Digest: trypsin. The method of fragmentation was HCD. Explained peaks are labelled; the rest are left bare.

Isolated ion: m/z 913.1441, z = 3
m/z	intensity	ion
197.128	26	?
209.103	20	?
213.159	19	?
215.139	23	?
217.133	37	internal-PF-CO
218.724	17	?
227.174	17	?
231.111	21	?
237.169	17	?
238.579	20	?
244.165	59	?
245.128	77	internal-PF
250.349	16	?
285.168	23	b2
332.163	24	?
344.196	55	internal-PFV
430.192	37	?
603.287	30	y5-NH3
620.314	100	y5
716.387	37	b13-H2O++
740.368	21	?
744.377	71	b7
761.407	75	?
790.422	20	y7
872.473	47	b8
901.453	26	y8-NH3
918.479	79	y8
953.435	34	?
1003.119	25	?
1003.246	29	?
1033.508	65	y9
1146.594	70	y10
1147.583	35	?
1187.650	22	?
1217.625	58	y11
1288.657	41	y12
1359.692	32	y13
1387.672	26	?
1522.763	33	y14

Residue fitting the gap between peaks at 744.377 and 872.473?
The gap comes to 128.096. The residue that fits is lysine (K), residue mass 128.095.

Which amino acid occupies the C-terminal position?
Arginine, R.

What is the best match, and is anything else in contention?
RQPGSAFKPFVYAAAIDQGIPANYR (confidence 99%)